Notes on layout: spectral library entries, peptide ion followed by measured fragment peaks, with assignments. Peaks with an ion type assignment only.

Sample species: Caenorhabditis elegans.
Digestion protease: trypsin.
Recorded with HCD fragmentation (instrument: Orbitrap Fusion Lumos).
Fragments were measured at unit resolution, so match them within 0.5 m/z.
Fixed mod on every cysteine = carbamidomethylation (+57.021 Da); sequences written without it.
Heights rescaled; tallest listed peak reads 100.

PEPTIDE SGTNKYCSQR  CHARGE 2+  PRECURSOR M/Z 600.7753
246.21 15 b3+
342.20 10 b4-H2O+
360.24 4 b4+
390.18 16 y3+
478.12 12 y7++
519.92 11 y8-H2O++
528.71 20 y8++
548.48 8 y9-H2O++
550.29 50 y4+
557.38 23 y9++
592.17 89 precursor-H2O++
634.28 5 b6-NH3+
651.36 8 b6+
713.32 100 y5+
841.43 30 y6+
955.40 21 y7+
1056.52 3 y8+
Confidence in the match: confident, 99%